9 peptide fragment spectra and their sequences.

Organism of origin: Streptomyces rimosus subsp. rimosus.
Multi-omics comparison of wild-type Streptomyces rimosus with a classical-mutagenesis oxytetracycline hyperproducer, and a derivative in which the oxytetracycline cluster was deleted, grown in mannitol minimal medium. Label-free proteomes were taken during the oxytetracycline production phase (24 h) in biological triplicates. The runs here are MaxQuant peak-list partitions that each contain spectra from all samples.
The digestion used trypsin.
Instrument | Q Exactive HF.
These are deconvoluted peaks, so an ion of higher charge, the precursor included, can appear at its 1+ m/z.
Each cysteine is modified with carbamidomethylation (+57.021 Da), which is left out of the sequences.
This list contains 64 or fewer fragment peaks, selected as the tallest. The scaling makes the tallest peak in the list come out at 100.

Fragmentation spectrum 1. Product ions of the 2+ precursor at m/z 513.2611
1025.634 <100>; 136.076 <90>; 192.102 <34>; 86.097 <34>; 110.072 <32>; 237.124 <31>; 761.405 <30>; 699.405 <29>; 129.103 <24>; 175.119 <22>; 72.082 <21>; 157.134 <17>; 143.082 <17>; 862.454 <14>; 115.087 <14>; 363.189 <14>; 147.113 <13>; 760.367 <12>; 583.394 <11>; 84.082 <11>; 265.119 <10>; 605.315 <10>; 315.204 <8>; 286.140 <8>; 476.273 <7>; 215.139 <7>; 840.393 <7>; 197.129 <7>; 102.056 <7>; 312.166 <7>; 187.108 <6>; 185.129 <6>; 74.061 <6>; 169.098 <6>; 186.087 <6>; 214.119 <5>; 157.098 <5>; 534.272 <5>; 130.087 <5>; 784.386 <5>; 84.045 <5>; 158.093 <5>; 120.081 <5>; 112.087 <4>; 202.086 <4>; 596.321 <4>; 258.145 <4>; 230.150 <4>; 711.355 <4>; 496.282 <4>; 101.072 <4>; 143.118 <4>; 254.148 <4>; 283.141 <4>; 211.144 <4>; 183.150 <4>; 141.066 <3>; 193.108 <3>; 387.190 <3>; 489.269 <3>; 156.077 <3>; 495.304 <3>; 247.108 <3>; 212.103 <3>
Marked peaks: 147.113 is y1 +K, 363.189 is y3 +SE, 476.273 is y4 +L, 605.315 is y5 +E, 761.405 is y7 +GV, 862.454 is y8 +T, 265.119 is b2 +YT, 129.103 is y1-H2O, 130.087 is y1-NH3, 258.145 is y2-H2O, 247.108 is b2-H2O, 237.124 is a2, 286.140 is internal-GVE, 387.190 is internal-TGVE, 72.082 is imm V, 74.061 is imm T, 84.045 is imm E-H2O, 84.082 is imm K-NH3, 86.097 is imm L/I, 102.056 is imm E, 136.076 is imm Y
First choice: YTGVELSEK (almost certain)

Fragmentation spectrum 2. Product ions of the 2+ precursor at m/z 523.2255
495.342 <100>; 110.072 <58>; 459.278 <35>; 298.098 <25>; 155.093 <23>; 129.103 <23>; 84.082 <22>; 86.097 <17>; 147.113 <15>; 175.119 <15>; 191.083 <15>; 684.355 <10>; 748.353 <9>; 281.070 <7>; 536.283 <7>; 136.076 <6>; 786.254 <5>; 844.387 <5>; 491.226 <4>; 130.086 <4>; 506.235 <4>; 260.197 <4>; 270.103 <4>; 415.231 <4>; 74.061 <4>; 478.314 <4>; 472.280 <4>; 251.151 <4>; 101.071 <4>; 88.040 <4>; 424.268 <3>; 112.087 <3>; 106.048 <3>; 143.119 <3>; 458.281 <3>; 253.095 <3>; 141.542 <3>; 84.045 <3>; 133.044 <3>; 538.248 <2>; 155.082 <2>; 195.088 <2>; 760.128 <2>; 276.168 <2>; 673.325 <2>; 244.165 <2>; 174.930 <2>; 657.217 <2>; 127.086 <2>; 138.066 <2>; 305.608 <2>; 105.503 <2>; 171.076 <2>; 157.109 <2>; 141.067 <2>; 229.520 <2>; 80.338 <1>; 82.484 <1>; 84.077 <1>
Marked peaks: 147.113 is y1 +K, 260.197 is y2 +I, 536.283 is y4 +M(ox)E, 748.353 is y6 +PD, 298.098 is b2 +HC, 657.217 is b5 +PDM(ox), 786.254 is b6 +E, 129.103 is y1-H2O, 130.086 is y1-NH3, 472.280 is y4-CH4SO, 684.355 is y6-CH4SO, 844.387 is y7-CH4SO, 270.103 is a2, 491.226 is prec-CH4SO^2+, 84.045 is imm E-H2O, 84.082 is imm K-NH3, 86.097 is imm L/I, 88.040 is imm D, 110.072 is imm H, 133.044 is imm C(cam)
First choice: HCPDM(ox)EIK (almost certain)

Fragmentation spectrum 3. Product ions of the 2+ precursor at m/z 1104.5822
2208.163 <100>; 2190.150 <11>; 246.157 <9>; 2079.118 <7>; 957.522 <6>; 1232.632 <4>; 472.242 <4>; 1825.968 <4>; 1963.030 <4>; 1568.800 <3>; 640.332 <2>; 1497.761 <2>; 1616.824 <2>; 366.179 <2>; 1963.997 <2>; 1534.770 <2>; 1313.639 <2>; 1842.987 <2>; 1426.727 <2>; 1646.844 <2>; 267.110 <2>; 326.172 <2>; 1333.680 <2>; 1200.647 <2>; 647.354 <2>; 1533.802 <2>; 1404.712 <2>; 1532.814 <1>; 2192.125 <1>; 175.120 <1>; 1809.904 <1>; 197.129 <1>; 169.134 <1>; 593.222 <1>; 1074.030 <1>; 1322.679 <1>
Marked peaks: 175.120 is y1 +R, 246.157 is y2 +A, 1322.679 is y12, 1532.814 is y14 +PL, 1842.987 is y17 +PGR, 2079.118 is y19 +HV, 267.110 is b2 +EH, 366.179 is b3 +V, 1963.030 is b18, 1825.968 is y17-NH3, 2208.163 is prec
First choice: EHVPGRPLPEIAFAYLGDAR (highly likely)

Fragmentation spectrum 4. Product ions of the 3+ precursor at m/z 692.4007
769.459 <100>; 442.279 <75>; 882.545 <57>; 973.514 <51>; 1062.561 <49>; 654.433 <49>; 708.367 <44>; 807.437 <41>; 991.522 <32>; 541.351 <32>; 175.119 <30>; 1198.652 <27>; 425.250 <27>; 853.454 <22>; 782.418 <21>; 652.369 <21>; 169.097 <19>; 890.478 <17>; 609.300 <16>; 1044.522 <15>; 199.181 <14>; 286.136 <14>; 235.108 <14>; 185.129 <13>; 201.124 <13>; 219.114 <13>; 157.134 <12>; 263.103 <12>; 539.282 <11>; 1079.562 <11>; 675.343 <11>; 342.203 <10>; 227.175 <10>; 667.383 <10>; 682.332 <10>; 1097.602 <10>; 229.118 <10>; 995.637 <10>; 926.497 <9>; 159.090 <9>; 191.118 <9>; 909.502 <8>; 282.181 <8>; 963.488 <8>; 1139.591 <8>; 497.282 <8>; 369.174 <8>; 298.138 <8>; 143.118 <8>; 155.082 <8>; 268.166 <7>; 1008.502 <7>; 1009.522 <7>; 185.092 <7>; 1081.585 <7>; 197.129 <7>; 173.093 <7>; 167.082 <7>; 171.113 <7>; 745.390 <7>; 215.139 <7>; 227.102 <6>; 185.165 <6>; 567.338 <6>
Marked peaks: 175.119 is y1 +R, 442.279 is y4 +PGL, 541.351 is y5 +V, 654.433 is y6 +L, 769.459 is y7 +D, 882.545 is y8 +L, 995.637 is y9 +L, 609.300 is b6, 708.367 is b7 +V, 807.437 is b8 +V, 425.250 is y4-NH3, 890.478 is b9-H2O, 991.522 is b10-H2O, 1062.561 is b11-H2O, 143.118 is internal-AV-CO, 155.082 is internal-PG, 157.134 is internal-AL-CO, 171.113 is internal-AV, 173.093 is internal-TA, 185.129 is internal-AL, 197.129 is internal-VP, 199.181 is internal-LL-CO, 201.124 is internal-VT, 227.175 is internal-LL, 229.118 is internal-LD, 268.166 is internal-PGL, 342.203 is internal-LLD
First choice: VDVHSAVVTTALLDLVPGLR (almost certain)

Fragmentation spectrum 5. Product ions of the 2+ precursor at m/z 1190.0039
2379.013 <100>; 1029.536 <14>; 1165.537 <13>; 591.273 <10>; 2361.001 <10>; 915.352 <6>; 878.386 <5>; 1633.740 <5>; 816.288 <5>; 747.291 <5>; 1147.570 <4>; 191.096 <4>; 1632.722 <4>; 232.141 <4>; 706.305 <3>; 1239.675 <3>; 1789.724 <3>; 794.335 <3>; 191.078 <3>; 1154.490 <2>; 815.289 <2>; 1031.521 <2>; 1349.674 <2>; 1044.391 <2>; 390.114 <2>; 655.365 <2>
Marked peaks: 232.141 is y2 +GR, 591.273 is y5 +TEE, 706.305 is y6 +D, 878.386 is y8 +TA, 1147.570 is y11 +GLV, 1632.722 is y15, 1154.490 is y21^2+, 747.291 is b7, 2379.013 is prec
First choice: AYCSGAHSCTHGLVTADTEEGR (highly likely)

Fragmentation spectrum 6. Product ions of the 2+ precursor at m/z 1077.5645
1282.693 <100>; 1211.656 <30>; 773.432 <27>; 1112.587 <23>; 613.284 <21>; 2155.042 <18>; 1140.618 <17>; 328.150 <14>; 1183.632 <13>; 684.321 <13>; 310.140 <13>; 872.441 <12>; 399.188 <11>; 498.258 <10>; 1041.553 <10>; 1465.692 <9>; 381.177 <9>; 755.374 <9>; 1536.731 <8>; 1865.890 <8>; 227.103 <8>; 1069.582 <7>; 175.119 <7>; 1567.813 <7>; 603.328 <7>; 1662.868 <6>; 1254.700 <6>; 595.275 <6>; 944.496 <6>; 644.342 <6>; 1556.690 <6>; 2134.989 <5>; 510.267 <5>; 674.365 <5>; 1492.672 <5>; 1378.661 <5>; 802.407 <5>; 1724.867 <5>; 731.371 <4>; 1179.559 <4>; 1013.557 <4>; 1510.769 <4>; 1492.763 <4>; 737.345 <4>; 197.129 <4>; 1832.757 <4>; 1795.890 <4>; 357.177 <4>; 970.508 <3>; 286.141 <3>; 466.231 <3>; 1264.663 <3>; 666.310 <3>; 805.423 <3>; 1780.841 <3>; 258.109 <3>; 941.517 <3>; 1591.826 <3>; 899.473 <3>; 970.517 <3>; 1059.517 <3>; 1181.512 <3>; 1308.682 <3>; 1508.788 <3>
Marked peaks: 872.441 is y9, 674.365 is b7, 773.432 is b8 +V, 941.517 is b10 +PA, 1069.582 is b11 +Q, 1140.618 is b12 +A, 1211.656 is b13 +A, 1282.693 is b14 +A, 1508.788 is b16 +PE, 805.423 is b17^2+ +T, 357.177 is y4-H2O, 1591.826 is b17-H2O, 1662.868 is b18-H2O, 1254.700 is a14, 258.109 is internal-DAA, 286.141 is internal-AVD, 310.140 is internal-PET-H2O, 328.150 is internal-PET, 399.188 is internal-APET, 498.258 is internal-PETAV, 510.267 is internal-PAQAAA, 603.328 is internal-PAPHTV, 613.284 is internal-PETAVD
First choice: VAPAPHTVPAQAAAPETAVDAAV (highly likely)

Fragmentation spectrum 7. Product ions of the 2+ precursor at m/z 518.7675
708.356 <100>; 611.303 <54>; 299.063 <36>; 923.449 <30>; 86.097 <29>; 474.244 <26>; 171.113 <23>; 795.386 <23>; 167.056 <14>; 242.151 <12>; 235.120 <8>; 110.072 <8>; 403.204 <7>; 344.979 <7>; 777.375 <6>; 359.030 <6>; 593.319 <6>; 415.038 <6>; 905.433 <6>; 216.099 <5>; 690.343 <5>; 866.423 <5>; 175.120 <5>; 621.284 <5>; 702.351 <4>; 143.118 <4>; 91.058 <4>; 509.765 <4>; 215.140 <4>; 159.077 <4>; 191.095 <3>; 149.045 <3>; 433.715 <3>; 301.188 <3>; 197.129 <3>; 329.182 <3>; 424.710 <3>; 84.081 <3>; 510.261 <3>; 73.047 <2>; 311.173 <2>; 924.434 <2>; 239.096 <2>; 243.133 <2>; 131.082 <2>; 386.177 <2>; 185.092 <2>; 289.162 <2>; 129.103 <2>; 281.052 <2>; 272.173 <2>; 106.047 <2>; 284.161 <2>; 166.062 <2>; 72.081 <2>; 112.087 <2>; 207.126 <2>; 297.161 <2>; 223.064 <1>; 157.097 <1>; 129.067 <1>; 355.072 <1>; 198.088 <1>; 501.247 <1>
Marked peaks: 175.120 is y1 +R, 289.162 is y3 +GG, 403.204 is y4 +N, 474.244 is y5 +A, 611.303 is y6 +H, 708.356 is y7 +P, 795.386 is y8 +S, 866.423 is y9 +A, 433.715 is y9^2+, 923.449 is y10 +G, 171.113 is b2 +LG, 242.151 is b3 +A, 329.182 is b4 +S, 386.177 is y4-NH3, 777.375 is y8-H2O, 424.710 is y9-H2O^2+, 905.433 is y10-H2O, 311.173 is b4-H2O, 143.118 is a2, 301.188 is a4, 509.765 is prec-H2O^2+, 510.261 is prec-NH3^2+, 129.067 is internal-GA, 131.082 is internal-AS-CO, 157.097 is internal-SP-CO, 159.077 is internal-AS, 185.092 is internal-SP, 198.088 is internal-GAS-H2O, 207.126 is internal-PH-CO, 216.099 is internal-GAS, 235.120 is internal-PH, 86.097 is imm L/I, 110.072 is imm H, 112.087 is imm R-NH3
First choice: LGASPHANGGR (almost certain)

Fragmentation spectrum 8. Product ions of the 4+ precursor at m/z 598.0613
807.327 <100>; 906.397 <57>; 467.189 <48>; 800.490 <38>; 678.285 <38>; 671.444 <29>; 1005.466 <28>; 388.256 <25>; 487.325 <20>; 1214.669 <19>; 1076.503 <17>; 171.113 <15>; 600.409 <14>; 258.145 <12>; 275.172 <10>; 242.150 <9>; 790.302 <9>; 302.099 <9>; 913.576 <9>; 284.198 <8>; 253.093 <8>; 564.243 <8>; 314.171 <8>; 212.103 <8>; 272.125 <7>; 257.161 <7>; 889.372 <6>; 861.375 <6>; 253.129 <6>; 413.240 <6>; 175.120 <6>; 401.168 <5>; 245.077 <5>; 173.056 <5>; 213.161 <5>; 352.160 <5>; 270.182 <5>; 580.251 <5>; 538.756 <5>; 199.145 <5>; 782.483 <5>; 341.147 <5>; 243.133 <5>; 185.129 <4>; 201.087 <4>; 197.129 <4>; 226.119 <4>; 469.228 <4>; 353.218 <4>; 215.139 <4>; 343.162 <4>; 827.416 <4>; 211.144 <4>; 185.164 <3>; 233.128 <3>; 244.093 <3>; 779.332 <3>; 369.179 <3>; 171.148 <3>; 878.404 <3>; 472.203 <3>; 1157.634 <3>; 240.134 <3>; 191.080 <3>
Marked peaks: 275.172 is y2 +QK, 388.256 is y3 +L, 487.325 is y4 +V, 600.409 is y5 +L, 671.444 is y6 +A, 800.490 is y7 +E, 913.576 is y8 +I, 1157.634 is y10 +DE, 1214.669 is y11 +G, 253.093 is b2 +HD, 352.160 is b3 +V, 467.189 is b4 +D, 564.243 is b5 +P, 678.285 is b6 +N, 807.327 is b7 +E, 906.397 is b8 +V, 1005.466 is b9 +V, 1076.503 is b10 +A, 538.756 is b10^2+, 257.161 is y2-H2O, 258.145 is y2-NH3, 782.483 is y7-H2O, 790.302 is b7-NH3, 889.372 is b8-NH3, 779.332 is a7, 878.404 is a8, 171.113 is internal-VA, 171.148 is internal-VV-CO, 173.056 is internal-GD, 185.129 is internal-AL, 185.164 is internal-LV-CO, 199.145 is internal-VV, 201.087 is internal-EA, 212.103 is internal-PN, 213.161 is internal-LV, 215.139 is internal-EI-CO, 242.150 is internal-LQ, 243.133 is internal-EI, 244.093 is internal-NE, 245.077 is internal-DE, 270.182 is internal-VVA, 272.125 is internal-VGD, 284.198 is internal-ALV, 302.099 is internal-GDE, 314.171 is internal-IEA, 341.147 is internal-PNE, 343.162 is internal-NEV, 401.168 is internal-VGDE, 413.240 is internal-EALV
First choice: HDVDPNEVVAVGDEIEALVLQK (almost certain)

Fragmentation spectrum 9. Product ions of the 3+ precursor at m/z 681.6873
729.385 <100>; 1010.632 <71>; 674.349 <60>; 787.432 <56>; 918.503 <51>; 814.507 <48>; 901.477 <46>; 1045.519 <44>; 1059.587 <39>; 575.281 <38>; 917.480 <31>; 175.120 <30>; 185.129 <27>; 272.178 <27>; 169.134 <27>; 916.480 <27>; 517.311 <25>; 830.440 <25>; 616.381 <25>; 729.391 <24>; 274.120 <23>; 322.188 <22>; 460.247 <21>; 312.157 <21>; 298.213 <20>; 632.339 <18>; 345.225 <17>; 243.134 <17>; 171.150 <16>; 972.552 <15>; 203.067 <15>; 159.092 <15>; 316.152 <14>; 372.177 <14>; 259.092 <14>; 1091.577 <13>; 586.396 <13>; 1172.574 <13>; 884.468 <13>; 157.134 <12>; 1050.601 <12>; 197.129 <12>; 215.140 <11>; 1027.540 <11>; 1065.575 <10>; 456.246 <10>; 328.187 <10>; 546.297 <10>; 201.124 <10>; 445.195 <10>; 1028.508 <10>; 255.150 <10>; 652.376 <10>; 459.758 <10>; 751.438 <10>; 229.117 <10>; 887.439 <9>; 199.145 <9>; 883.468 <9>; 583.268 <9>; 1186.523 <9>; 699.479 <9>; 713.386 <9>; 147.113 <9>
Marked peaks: 147.113 is y1 +K, 586.396 is y5, 699.479 is y6 +I, 814.507 is y7 +D, 1010.632 is y9 +PV, 713.386 is y13-NH3^2+
First choice: QTIEESDETPVDIVQVLK (highly likely)